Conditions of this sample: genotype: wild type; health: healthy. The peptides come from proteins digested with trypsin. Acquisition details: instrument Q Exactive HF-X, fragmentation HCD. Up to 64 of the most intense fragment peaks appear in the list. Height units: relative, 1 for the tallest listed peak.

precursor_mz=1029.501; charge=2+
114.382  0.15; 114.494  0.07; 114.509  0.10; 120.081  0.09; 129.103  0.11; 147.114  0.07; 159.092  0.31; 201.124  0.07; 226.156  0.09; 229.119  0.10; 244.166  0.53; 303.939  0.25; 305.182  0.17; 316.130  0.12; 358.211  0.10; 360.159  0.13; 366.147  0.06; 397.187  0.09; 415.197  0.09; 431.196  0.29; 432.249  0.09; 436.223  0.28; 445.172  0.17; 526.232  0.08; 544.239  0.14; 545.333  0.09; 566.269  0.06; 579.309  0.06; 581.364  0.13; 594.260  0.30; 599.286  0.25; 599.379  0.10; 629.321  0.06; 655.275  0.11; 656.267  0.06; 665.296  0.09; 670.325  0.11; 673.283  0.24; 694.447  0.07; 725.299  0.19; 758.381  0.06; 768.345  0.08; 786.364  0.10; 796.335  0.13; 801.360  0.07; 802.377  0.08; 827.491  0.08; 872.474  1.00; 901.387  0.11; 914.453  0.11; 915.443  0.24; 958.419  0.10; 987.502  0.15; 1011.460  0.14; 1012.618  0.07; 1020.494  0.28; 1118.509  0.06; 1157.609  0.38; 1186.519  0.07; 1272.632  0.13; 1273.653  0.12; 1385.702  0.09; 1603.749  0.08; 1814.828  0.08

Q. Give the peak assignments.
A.
| m/z | ion |
|---|---|
| 147.114 | y1 |
| 244.166 | y2 |
| 358.211 | y3 |
| 872.474 | y7 |
| 987.502 | y8 |
| 1157.609 | y10 |
| 579.309 | y10 2+ |
| 1272.632 | y11 |
| 1385.702 | y12 |
| 915.443 | y15 2+ |
| 229.119 | b2 |
| 415.197 | b3 |
| 544.239 | b4 |
| 673.283 | b5 |
| 786.364 | b6 |
| 901.387 | b7 |
| 958.419 | b8 |
| 1186.519 | b10 |
| 1814.828 | b15 |
| 129.103 | y1-H2O |
| 226.156 | y2-H2O |
| 758.381 | y6-NH3 |
| 397.187 | b3-H2O |
| 526.232 | b4-H2O |
| 655.275 | b5-H2O |
| 768.345 | b6-H2O |
| 201.124 | a2 |
| 1020.494 | parent-H2O 2+ |
| 316.130 | internal WE |
| 445.172 | internal WEE |
| 120.081 | imm. F |
| 159.092 | imm. W |

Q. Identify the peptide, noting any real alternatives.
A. EVWEELDGLDPNRFNPK
Match probability: 0.99

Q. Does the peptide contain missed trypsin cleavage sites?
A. missed=1; after R13.

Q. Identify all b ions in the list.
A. b2, b3, b4, b5, b6, b7, b8, b10 and b15.

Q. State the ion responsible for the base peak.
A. You are looking at y7 at m/z 872.474, which corresponds to the last 7 residues (PNRFNPK), charge 1+.